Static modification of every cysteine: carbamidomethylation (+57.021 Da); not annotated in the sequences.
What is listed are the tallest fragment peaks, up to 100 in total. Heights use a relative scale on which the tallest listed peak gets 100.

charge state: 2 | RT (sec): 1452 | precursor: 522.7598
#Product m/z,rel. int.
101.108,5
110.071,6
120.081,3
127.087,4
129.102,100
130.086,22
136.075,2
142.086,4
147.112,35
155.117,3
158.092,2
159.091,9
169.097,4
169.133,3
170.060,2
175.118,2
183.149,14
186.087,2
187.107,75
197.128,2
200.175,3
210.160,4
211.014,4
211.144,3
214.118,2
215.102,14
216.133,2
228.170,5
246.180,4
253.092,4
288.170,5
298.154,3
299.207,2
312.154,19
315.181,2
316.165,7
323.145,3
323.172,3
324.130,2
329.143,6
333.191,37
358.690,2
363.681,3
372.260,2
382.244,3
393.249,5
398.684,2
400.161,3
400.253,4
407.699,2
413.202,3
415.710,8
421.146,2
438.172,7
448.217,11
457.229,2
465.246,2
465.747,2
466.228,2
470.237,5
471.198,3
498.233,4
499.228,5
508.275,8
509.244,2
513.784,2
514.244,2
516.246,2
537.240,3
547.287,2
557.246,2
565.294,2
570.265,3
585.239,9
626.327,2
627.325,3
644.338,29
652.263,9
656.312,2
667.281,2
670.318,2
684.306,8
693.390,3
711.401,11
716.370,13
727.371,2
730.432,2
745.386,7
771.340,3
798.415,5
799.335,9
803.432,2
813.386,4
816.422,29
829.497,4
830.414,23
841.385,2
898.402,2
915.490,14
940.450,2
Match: DVNAHDFVK
Certainty: almost certain
Lower-ranked matches: none
Monoisotopic mass: 1043.5036 Da
Precursor error: +1.4 ppm
Share of listed intensity explained: 54%
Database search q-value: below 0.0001
Order not fixed by the main ion series: none
Explained peaks: 101.11 [Imm-K], 110.07 [Imm-H], 120.08 [Imm-F], 129.10 [y1-H2O], 130.09 [y1-NH3], 147.11 [y1], 187.11 [a2], 215.10 [b2], 228.17 [y2-H2O], 246.18 [y2], 323.15 [internal NAH], 323.17 [y5(2+)], 324.13 [internal AHD], 329.14 [b3], 358.69 [y6(2+)], 393.25 [y3], 400.16 [internal HDF], 415.71 [y7(2+)], 438.17 [internal NAHD], 465.25 [y8(2+)], 465.75 [y8(2+)+i], 471.20 [internal AHDF], 499.23 [internal HDFV], 508.28 [y4], 509.24 [a5], 514.24 [precursor-NH3(2+)], 537.24 [b5], 627.33 [y5-H2O], 652.26 [b6], 716.37 [y6], 771.34 [a7], 799.34 [b7], 813.39 [y7-NH3], 830.41 [y7], 898.40 [b8]

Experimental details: Biological source: Actinia fragacea. Sample details: material: nematocysts; extract: SDT buffer protein extract, trypsin digest. Protease for the digest: trypsin. The instrument used was Q Exactive HF.